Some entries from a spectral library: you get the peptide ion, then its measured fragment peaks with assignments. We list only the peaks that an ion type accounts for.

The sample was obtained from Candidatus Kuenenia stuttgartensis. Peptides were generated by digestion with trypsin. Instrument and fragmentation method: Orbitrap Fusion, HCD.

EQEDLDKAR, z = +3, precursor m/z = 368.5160
175.120:48 (y1) / 240.099:19 (b2-H2O) / 241.083:17 (b2-NH3) / 246.157:66 (y2) / 301.686:19 (y5^2+) / 359.200:15 (y6^2+)
374.253:81 (y3) / 414.716:30 (y7-H2O^2+) / 472.254:12 (y4-NH3) / 479.237:12 (y8-NH3^2+) / 489.280:100 (y4) / 602.365:22 (y5)
717.392:13 (y6)
Estimated probability: 0.99

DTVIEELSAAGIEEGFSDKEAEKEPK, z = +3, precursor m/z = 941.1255
189.088:9 (a2) / 199.072:16 (b2-H2O) / 217.083:22 (b2) / 226.156:9 (y2-H2O) / 243.135:17 (int(IE)) / 244.167:36 (y2)
259.093:7 (int(EE)) / 298.141:100 (b3-H2O) / 316.152:58 (b3) / 355.199:10 (y3-H2O) / 372.178:19 (int(IEE)) / 429.236:19 (b4)
501.305:10 (y4) / 669.313:8 (b6-H2O) / 687.323:16 (b6) / 701.386:8 (y6) / 811.884:11 (y14^2+) / 896.938:41 (y16^2+)
932.457:40 (y17^2+) / 958.525:15 (y8) / 967.975:37 (y18^2+) / 1011.491:65 (y19^2+) / 1068.033:47 (y20^2+) / 1123.547:12 (y21-H2O^2+)
1132.555:39 (y21^2+) / 1160.585:10 (y10) / 1188.069:17 (y22-H2O^2+) / 1197.076:75 (y22^2+) / 1253.619:42 (y23^2+) / 1364.676:15 (y12)
1493.719:8 (y13) / 1622.760:13 (y14)
Estimated probability: 0.99